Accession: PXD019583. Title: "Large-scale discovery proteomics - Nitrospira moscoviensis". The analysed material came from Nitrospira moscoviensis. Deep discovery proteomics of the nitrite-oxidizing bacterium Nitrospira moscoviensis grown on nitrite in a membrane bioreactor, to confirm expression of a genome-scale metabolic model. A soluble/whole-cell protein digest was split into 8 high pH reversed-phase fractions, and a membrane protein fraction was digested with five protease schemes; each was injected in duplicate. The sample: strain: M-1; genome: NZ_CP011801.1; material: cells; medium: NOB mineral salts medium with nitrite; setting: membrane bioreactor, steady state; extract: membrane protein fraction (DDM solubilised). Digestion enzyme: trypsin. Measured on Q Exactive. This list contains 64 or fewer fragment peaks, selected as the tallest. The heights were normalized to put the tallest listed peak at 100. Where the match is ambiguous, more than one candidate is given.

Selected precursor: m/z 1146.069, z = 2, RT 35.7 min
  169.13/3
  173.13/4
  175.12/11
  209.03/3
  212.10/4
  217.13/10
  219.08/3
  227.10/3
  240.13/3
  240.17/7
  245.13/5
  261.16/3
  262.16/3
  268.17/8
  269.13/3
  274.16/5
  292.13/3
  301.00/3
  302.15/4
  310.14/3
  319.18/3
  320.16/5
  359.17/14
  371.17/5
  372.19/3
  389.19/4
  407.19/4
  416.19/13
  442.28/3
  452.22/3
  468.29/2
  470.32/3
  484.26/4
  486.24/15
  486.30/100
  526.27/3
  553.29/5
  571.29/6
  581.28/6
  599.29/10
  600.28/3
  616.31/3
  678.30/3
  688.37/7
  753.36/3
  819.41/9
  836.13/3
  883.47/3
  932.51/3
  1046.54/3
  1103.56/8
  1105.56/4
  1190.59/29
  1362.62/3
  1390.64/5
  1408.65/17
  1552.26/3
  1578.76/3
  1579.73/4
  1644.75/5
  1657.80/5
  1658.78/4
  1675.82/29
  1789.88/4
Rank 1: SLGPFNPGIW(+31.99)SGNIMSDPTLR - very likely
Modifications: dioxidation on W10
Calculated monoisotopic mass: 2290.1052 Da
Explained intensity: 74%
Bond coverage: 11 of 20
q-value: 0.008
Observed mass: 2290.123 Da
Residues whose order the peaks leave open: S1-F5, G8-I9, N13-I14, S16-D17, P18-L20
Interpreted peaks:
ion	m/z
y1 +R	175.12
y4 +PTL	486.30
y6 +SD	688.37
y7 +M	819.41
y9 +NI	1046.54
y10 +G	1103.56
y11 +S	1190.59
y12 +W(+31.99)	1408.65
y14 +GI	1578.76
y15 +P	1675.82
y16 +N	1789.88
b6	616.31
b9 +PGI	883.47
y4-H2O	468.29
y12-H2O	1390.64
y15-H2O	1657.80
y15-NH3	1658.78
b3-H2O	240.13
b5-H2O	484.26
b6-NH3	599.29
b8-NH3	753.36
a2	173.13
int NP	212.10
int PF-CO	217.13
int PF	245.13
int LGP	268.17
int NPG	269.13
int GPF	302.15
int PFN	359.17
int GPFN	416.19
int PGIW(+31.99)	486.24